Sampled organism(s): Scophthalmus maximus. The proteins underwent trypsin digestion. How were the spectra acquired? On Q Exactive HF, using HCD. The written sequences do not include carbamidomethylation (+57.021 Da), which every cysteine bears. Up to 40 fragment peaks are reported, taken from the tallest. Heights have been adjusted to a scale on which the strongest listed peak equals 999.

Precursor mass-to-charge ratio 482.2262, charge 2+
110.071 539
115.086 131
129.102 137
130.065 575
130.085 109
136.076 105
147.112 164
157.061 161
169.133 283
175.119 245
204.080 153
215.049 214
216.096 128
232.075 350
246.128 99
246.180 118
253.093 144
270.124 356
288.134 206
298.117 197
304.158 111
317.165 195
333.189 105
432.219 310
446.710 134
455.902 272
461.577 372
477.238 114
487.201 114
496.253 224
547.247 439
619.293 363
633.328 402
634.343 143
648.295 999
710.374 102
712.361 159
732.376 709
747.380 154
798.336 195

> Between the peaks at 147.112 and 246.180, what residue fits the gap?
The gap is 99.068, which matches valine (V), residue mass 99.068.

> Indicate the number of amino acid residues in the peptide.
8 residues long.

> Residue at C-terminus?
Lysine, symbol K.

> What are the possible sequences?
1. ACLEDEVK	high, 99%

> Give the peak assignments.
y1 147.11; y2 246.18; y5 619.29; y6 732.38; y7^2 446.71; b2 232.08; y1-H2O 129.10; y1-NH3 130.09; a2 204.08; a3 317.17; internal LEDE 487.20

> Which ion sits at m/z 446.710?
The signal at m/z 446.710 corresponds to y7^2, namely the last 7 residues (CLEDEVK), charge 2+.

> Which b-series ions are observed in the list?
b2.